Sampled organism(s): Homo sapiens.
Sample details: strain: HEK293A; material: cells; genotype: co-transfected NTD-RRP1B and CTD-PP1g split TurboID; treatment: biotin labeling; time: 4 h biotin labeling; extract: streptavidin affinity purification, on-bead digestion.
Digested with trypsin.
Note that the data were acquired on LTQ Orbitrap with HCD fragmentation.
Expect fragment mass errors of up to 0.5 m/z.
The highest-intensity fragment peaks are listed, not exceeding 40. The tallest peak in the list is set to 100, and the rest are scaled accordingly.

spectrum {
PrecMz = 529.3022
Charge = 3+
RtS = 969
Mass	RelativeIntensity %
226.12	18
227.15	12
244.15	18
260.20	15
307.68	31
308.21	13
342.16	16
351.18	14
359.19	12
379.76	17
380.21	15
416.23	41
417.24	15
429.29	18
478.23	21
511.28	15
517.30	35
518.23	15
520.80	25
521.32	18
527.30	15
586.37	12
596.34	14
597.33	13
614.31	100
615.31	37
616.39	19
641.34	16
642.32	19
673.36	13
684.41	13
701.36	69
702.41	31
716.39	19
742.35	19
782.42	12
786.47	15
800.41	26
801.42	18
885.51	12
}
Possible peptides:
1. KTDKSILVSPTGPSR (confidence 99%)
Monoisotopic mass: 1584.8835 Da; Cleavages seen: 7 of 14; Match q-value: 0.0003; Protein match: Ribosomal RNA processing protein 1 homolog B (RRP1B, Q14684); Protein positions: 698-712; Taxon: Homo sapiens; Order taken from the database: K1-I6, P13-R15
Peak identities:
- y3, 359.19
- y4, 416.23
- y5, 517.30
- y6, 614.31
- y6^2, 307.68
- y7, 701.36
- y7^2, 351.18
- y8, 800.41
- b6, 673.36
- b7, 786.47
- b8, 885.51
- y2-H2O, 244.15
- y6-H2O, 596.34
- y8-H2O, 782.42
- y3-NH3 or y7-H2O^2, 342.16
- y4 13C, 417.24
- y5 13C, 518.23
- y6 13C, 615.31
- y7 13C, 702.41